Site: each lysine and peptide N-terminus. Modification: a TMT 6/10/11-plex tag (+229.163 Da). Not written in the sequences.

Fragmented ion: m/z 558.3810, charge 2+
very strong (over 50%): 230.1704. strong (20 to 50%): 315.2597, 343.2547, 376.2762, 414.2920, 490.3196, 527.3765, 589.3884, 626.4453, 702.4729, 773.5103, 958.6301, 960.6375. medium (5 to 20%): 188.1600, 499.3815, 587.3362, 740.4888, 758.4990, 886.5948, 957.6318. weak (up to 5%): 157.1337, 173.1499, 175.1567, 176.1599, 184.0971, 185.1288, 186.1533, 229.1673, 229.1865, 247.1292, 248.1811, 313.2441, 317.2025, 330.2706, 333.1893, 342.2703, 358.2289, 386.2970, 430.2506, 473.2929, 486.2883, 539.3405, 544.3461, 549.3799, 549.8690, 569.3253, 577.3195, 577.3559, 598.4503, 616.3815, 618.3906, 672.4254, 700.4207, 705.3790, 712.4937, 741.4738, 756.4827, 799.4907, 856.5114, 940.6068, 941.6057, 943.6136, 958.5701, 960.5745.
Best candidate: IALVGGK
Probability correct: 95%
Modifications: only the fixed ones
Molecular formula: C46[13C]8H96N10[15N]2O12
Theoretical neutral mass: 1114.7480 Da
Precursor error: -0.5 ppm
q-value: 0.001
Species: Drosophila melanogaster
Order not shown by the fragments: none
Annotated peaks: 376.28 y1, 490.32 y3, 589.39 y4, 702.47 y5, 773.51 y6, 343.25 b1, 414.29 b2, 527.38 b3, 626.45 b4, 740.49 b6, 473.29 y3-NH3, 756.48 y6-NH3, 315.26 a1, 386.30 a2, 499.38 a3, 598.45 a4, 712.49 a6, 549.38 precursor-H2O^2, 549.87 precursor-NH3^2, 157.13 internal AL-CO, 185.13 internal AL, 230.17 whole tag

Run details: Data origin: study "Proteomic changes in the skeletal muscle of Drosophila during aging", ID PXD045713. Sample from Drosophila melanogaster. The sample: run type: fraction series; strain: w1118; material: thorax (skeletal muscle), male; mixed conditions: age 1 week and 8 weeks; fraction: 15. Enzyme used for proteolysis: trypsin. Data were collected with HCD fragmentation on Orbitrap Fusion.